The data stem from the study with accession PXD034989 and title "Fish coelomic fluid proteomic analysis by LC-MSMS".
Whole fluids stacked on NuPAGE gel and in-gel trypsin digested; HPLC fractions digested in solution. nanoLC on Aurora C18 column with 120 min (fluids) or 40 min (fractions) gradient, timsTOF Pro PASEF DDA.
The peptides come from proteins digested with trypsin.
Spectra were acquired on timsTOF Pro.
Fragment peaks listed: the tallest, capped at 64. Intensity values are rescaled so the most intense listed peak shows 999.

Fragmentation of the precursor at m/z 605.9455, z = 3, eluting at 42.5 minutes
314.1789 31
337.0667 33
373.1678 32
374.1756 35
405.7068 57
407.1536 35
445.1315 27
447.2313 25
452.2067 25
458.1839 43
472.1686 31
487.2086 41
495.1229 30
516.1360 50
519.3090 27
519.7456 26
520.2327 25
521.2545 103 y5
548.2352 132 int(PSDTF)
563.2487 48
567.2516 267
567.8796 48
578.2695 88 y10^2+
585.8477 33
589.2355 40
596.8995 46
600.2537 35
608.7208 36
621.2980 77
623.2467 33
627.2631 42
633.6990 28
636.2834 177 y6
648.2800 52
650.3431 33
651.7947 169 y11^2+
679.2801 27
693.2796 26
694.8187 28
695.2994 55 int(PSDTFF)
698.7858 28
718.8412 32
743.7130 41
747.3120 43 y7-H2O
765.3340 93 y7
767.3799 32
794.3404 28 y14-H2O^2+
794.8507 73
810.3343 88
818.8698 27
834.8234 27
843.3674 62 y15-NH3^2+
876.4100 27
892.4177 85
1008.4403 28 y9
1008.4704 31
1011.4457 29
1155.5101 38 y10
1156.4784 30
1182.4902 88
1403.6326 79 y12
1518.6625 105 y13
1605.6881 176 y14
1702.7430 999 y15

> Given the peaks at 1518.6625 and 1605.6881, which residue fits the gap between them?
The observed gap, 87.0256, agrees with the residue mass of serine (S), 87.0320.

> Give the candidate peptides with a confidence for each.
IPSDTFFDKEDGTTDK
Estimated probability: 0.99

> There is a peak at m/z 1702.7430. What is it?
It is y15 at m/z 1702.7430: the last 15 residues (PSDTFFDKEDGTTDK), charge 1+.

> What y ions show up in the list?
y5, y6, y7, y9, y10, y11, y12, y13, y14 and y15.

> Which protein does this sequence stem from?
Dystroglycan 1 (LOC110494819, A0A8C7W588, Oncorhynchus mykiss), residues 524 to 539; the same sequence is also encoded elsewhere (other genes: 7).

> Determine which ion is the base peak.
What appears at m/z 1702.7430 is y15, namely the last 15 residues (PSDTFFDKEDGTTDK), charge 1+.